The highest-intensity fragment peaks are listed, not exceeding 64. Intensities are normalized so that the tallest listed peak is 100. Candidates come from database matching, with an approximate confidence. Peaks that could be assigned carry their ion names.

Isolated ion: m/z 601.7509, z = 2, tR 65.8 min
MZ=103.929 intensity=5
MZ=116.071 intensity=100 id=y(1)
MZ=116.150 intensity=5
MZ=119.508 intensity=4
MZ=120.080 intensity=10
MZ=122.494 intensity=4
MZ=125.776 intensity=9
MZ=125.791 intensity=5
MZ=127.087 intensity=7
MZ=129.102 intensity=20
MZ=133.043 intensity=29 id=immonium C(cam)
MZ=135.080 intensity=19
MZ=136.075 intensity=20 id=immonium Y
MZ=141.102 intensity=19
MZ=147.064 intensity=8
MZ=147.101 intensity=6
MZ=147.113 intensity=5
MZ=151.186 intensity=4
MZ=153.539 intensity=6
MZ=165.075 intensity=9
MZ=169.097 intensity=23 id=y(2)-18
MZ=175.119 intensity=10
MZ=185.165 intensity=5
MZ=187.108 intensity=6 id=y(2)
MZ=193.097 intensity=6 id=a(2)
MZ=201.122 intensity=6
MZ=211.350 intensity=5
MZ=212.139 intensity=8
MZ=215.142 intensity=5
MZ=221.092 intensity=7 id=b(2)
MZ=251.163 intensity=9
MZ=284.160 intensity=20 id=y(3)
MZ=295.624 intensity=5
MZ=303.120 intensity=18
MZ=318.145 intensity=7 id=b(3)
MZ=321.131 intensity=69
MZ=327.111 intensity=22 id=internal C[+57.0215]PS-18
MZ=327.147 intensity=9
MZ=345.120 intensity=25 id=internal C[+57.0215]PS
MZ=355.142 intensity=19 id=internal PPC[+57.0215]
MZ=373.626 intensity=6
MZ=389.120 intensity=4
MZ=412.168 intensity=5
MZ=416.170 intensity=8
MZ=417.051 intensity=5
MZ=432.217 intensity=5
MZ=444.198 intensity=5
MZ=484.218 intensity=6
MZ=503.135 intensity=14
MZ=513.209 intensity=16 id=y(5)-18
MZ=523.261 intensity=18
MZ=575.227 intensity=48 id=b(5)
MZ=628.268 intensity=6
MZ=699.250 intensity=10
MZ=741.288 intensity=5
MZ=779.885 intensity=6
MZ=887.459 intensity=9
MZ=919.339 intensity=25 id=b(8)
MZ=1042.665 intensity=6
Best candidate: YGPPC[+57.0215]PSC[+57.0215]PAP
Certainty: very strong, 99%
PTMs: carbamidomethylation on C5 and carbamidomethylation on C8; Theoretical neutral mass: 1201.4896 Da; Error: -2.0 ppm; Intensity explained: 48%; Backbone bonds with an ion: 6 of 10; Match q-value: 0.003; Source protein: Immunoglobulin heavy constant gamma 4 (IGHG4, P01861); Species: Homo sapiens

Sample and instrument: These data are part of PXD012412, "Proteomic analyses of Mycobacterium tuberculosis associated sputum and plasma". Species in the dataset: Mycobacterium tuberculosis and Homo sapiens. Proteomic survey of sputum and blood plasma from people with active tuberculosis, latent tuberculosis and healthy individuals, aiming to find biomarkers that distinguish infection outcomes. Sample conditions: extract: FASP tryptic digest. The peptides come from proteins digested with trypsin. Mass spectrometer: Q Exactive. Fragmentation method: HCD.